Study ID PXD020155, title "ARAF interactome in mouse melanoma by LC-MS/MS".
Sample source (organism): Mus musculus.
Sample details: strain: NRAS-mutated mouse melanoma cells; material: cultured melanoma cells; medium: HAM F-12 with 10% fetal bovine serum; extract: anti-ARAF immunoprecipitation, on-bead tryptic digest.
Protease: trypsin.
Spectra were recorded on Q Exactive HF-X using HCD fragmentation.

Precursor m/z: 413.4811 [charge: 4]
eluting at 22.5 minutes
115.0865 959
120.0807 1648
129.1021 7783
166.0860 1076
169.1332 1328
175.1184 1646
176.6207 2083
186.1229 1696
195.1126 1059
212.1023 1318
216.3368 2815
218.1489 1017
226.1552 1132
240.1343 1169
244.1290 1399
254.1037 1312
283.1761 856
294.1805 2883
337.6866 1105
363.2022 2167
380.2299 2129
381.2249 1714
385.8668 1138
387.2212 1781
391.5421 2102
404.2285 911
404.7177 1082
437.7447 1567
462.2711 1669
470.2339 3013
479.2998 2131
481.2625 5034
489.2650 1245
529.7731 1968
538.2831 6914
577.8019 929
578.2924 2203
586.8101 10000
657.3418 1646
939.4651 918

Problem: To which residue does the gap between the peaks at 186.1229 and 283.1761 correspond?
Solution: The spacing of 97.0532 matches proline (P), whose residue mass is 97.0528.

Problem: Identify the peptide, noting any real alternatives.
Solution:
#1 GKPPVPNSTVSARGQR | 0.99

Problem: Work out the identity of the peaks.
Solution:
  175.1184 y1+
  337.6866 y6++
  387.2212 y7++
  437.7447 y8++
  481.2625 y9++
  538.2831 y10++
  586.8101 y11++
  391.5421 y11+++
  186.1229 b2+
  283.1761 b3+
  380.2299 b4+
  479.2998 b5+
  657.3418 y6-NH3+
  529.7731 y10-NH3++
  577.8019 y11-H2O++
  578.2924 y11-NH3++
  363.2022 b4-NH3+
  462.2711 b5-NH3+
  195.1126 int PP
  212.1023 int PN
  226.1552 int KP
  294.1805 int PPV

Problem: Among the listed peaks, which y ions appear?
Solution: y1, y6, y7, y8, y9, y10 and y11.

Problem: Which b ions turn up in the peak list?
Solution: b2, b3, b4 and b5.

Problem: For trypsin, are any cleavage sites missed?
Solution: 1 skipped, after R13.